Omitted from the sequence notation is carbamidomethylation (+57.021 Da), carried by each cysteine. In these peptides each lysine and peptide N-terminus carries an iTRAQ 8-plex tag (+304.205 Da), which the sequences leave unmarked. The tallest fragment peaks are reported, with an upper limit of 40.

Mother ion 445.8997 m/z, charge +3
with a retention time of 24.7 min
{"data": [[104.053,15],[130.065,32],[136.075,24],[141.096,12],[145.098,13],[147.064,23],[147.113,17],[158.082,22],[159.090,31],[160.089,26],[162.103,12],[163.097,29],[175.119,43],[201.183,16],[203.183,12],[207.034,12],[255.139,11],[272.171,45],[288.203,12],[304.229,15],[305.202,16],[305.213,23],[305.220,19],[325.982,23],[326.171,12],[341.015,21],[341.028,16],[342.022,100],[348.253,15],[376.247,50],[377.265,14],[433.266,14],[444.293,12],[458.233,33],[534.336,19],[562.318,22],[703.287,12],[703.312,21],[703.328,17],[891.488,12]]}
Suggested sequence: AWAGGMGEPR
How sure: fairly high, 90%
Modifications: only the fixed ones
Formula: C51[13C]7H90N17[15N]O16S
Precursor error: +4.8 ppm
Backbone bonds with an ion: 6 of 9
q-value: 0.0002
Source protein: Probable N-acetyltransferase 14 (NAT14, A0ABI7ZXZ4)
Position in protein: 149-158
Neutral mass: 1334.677 Da
Order taken from the database: G4-M6, G7-E8
Annotation:
y1+	175.12
y2+	272.17
y4+	458.23
y7+	703.31
b1+	376.25
b2+	562.32
y2-NH3+	255.14
a1+	348.25
a2+	534.34
imm. M	104.05
imm. W	159.09
tag ion	305.21

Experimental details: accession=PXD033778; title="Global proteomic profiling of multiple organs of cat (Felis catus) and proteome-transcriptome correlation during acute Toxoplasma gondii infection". The biological source of the sample is Felis catus. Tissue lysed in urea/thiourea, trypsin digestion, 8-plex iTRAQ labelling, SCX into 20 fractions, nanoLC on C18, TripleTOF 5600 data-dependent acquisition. The sample: time: 7 days post-infection. Proteolysis was carried out with trypsin. Acquired on TripleTOF 5600.